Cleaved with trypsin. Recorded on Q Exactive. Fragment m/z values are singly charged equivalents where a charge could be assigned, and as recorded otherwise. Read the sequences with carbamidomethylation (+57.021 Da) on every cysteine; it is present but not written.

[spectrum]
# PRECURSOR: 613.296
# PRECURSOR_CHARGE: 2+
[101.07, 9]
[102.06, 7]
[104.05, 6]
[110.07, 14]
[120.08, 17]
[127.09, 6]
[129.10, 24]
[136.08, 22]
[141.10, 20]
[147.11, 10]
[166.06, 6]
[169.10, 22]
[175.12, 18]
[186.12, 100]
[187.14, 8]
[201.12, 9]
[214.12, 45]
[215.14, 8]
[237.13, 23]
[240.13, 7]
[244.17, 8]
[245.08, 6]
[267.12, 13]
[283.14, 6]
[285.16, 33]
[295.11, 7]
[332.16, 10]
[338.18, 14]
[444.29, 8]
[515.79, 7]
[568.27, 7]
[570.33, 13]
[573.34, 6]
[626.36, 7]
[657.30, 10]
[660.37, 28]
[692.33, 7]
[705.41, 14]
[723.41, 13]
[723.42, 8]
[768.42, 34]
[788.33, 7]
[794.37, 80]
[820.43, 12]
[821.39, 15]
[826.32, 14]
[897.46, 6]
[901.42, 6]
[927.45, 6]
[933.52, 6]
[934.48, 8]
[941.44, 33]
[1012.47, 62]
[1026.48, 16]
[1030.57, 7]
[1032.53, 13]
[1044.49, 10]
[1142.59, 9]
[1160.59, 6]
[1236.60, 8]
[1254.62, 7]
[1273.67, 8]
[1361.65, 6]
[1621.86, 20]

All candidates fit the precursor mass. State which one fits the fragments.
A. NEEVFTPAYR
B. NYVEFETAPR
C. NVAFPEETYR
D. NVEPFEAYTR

(C)

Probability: 0.99
Matched peaks: 186.12 a2 | 794.37 y6 | 1012.47 y8 | 214.12 b2 | 285.16 b3 | 941.44 y7 | 136.08 Y immonium | 175.12 y1 | 120.08 F immonium | 338.18 y2 | 568.27 y4 | 102.06 E immonium